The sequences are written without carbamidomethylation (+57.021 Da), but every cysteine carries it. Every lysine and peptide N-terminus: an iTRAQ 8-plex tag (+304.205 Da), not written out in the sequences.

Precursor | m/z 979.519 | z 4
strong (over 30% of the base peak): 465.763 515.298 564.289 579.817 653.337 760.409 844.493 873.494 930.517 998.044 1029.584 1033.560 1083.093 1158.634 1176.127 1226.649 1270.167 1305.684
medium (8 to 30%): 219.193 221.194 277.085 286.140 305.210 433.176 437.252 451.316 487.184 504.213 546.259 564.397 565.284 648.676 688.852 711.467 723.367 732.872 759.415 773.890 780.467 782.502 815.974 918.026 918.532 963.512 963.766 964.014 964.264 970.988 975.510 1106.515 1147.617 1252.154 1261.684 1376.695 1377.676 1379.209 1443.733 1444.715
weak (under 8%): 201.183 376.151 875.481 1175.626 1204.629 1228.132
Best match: GSDPVLGVEM[+15.9949]ASTGEVACFGASKEEAFLK
P(correct): 0.99
Mods: oxidation on M10
Elemental formula: C150[13C]21H276N41[15N]3O55S2
Calculated mass: 3914.0210 Da
Intensity explained: 73%
Cleavages seen: 21 of 28
Protein's organism: Phaeodactylum tricornutum
Order not shown by the fragments: G1-D3, P4-V5, M10-A11, S22-E25
Fragment annotation:
* 451.316 = y(1)
* 564.397 = y(2)
* 711.467 = y(3)
* 782.502 = y(4)
* 780.467 = y(8)²⁺
* 815.974 = y(9)²⁺
* 844.493 = y(10)²⁺
* 918.026 = y(11)²⁺
* 998.044 = y(12)²⁺
* 1033.560 = y(13)²⁺
* 1083.093 = y(14)²⁺
* 1147.617 = y(15)²⁺
* 1176.127 = y(16)²⁺
* 1226.649 = y(17)²⁺
* 1270.167 = y(18)²⁺
* 1379.209 = y(20)²⁺
* 1443.733 = y(21)²⁺
* 564.289 = b(3)
* 760.409 = b(5)
* 873.494 = b(6)
* 930.517 = b(7)
* 1029.584 = b(8)
* 1158.634 = b(9)
* 1376.695 = b(11)
* 963.512 = prec-CH4SO⁴⁺
* 1305.684 = prec³⁺
* 277.085 = int(EM[+15.9949])
* 286.140 = int(GVE)
* 376.151 = int(VEM[+15.9949])
* 433.176 = int(GVEM[+15.9949])
* 305.210 = cleaved tag
* 918.532 = y(11)²⁺ 13C
* 963.766 = prec-CH4SO⁴⁺ 13C
* 964.014 = prec-CH4SO⁴⁺ 13C2
* 964.264 = prec-CH4SO⁴⁺ 13C3

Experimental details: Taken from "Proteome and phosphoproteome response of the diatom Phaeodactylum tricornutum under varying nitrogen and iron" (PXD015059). The origin of the sample is Phaeodactylum tricornutum. Sample details: material: cells. Enzyme: trypsin. Acquired on LTQ Orbitrap Velos.